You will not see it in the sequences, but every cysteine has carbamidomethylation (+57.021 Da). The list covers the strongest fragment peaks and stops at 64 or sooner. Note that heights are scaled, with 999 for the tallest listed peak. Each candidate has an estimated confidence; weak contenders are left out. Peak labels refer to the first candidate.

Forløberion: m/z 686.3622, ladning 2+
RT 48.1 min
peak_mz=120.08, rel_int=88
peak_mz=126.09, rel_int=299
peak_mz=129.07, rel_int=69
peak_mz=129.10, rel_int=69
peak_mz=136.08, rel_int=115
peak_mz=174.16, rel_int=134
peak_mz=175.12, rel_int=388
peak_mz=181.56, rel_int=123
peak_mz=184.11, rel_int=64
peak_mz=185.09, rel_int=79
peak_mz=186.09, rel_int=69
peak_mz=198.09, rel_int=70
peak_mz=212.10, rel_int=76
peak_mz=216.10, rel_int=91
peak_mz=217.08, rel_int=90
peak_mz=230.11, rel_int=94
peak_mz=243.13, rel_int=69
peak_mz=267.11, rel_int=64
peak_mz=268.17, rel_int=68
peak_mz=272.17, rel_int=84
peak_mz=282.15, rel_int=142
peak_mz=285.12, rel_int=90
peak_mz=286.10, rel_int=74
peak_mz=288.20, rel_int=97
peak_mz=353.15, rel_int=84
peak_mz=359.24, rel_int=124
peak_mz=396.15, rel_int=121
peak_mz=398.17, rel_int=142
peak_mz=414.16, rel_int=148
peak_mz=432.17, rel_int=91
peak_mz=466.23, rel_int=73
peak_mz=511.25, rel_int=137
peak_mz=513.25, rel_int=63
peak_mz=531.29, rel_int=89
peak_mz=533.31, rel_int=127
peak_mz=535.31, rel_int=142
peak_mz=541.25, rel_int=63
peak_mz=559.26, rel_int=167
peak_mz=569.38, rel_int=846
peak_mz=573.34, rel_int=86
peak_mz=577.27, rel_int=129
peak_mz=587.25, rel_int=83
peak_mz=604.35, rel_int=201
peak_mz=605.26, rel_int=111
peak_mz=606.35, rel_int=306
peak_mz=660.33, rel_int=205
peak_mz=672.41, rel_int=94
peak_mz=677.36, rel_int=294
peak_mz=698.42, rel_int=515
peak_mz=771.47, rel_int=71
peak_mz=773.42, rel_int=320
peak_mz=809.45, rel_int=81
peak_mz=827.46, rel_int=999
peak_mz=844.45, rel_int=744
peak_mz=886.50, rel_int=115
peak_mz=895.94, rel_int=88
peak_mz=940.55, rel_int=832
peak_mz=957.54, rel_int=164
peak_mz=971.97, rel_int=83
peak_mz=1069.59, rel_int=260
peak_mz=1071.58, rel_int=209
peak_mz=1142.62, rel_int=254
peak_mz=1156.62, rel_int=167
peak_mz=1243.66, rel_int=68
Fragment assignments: 175.12 = y1 +R, 288.20 = y2 +I, 359.24 = y3 +A, 569.38 = y5 +PI, 698.42 = y6 +E, 827.46 = y7 +E, 940.55 = y8 +L, 1069.59 = y9 +E, 1156.62 = y10 +S, 1243.66 = y11 +S, 129.07 = b2 +AG, 216.10 = b3 +S, 432.17 = b5 +SE, 809.45 = y7-18, 198.09 = b3-18, 285.12 = b4-18, 414.16 = b5-18, 677.36 = prec-18(2+), 217.08 = internal-SE, 243.13 = internal-EL
Potential peptides:
* AGSSELEEPIAIR 99%
Modified residues: none; Chemical formula: C58H98N16O22; Mass error: +4.1 ppm; Share of listed intensity explained: 47%; Bonds covered: 10 of 12; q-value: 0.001; Taxon: Saccharomyces cerevisiae; Order not shown by the fragments: A1-G2, P9-I10

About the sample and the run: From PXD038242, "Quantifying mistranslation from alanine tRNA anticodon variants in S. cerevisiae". Sampled organism(s): Saccharomyces cerevisiae. Conditions of this sample: material: cells; medium: medium lacking leucine and uracil. The protein sample was treated with trypsin for digestion. The fragmentation method was HCD, and the measurements were made on Orbitrap Eclipse.